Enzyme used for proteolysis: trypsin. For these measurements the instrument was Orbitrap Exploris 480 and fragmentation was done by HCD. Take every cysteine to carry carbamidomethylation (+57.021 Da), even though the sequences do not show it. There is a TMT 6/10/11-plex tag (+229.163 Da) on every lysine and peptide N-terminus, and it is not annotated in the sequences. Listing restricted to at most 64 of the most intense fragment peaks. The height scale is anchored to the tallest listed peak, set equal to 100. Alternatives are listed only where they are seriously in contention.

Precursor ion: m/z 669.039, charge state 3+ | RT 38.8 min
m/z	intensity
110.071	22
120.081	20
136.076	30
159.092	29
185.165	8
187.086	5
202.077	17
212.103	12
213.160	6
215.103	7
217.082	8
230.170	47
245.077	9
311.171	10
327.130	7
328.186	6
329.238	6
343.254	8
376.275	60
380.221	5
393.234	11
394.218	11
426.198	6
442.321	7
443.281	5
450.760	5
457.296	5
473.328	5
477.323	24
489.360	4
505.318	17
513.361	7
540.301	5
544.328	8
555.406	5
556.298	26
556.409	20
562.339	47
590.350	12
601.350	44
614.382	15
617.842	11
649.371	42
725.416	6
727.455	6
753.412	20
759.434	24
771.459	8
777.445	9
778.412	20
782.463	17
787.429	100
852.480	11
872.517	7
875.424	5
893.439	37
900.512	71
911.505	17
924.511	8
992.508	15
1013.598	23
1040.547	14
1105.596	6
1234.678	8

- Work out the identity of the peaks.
  376.275 [y1]; 505.318 [y2]; 562.339 [y3]; 649.371 [y4]; 778.412 [y5]; 893.439 [y6]; 992.508 [y7]; 1105.596 [y8]; 343.254 [b1]; 457.296 [b2]; 544.328 [b3]; 601.350 [b4]; 787.429 [b5]; 900.512 [b6]; 1013.598 [b7]; 875.424 [y6-H2O]; 759.434 [a5]; 872.517 [a6]; 185.165 [internal LV-CO]; 213.160 [internal LV]; 215.103 [internal VD]; 217.082 [internal ES]; 245.077 [internal DE]; 328.186 [internal LVD]; 159.092 [W immonium]; 230.170 [tag ion]

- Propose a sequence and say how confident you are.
  - INSGWILVDESGEK (firm)

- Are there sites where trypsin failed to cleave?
  Zero.